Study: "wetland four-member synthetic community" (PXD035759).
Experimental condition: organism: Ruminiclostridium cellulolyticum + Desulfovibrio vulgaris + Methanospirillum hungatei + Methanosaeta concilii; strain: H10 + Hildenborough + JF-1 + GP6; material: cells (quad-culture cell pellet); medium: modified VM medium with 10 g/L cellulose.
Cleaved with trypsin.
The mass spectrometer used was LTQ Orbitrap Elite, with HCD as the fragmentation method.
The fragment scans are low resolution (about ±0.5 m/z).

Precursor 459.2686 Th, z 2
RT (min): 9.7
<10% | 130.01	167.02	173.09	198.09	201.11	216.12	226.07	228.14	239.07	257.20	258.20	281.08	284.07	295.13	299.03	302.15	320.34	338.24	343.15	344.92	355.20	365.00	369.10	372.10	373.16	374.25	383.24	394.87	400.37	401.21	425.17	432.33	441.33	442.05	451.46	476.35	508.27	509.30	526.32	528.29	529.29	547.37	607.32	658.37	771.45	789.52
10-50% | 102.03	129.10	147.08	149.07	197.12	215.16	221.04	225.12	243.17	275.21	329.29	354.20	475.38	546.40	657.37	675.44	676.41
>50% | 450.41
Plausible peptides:
  ELEATVKK	very strong, 99%
Share of listed intensity explained: 68%; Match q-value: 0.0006; Protein match: Band 7 protein (Ccel_1382, B8I1D8); Species: Ruminiclostridium cellulolyticum; Neutral mass: 916.523 Da; Stretches of unproven order: E1-L2
Fragment matches: 450.41 [p-H2O 2+], 675.44 [y6], 215.16 [a2], 546.40 [y5], 225.12 [b2-H2O], 129.10 [y1-H2O], 329.29 [y6-H2O 2+], 102.03 [a1], 275.21 [y2], 475.38 [y4], 147.08 [y1], 657.37 [y6-H2O], 354.20 [b3-H2O], 676.41 [y6 isotope], 243.17 [b2], 374.25 [y3], 547.37 [y5 isotope], 425.17 [b4-H2O], 528.29 [y5-H2O], 476.35 [y4 isotope], 526.32 [b5-H2O], 338.24 [y6 2+], 257.20 [y2-H2O]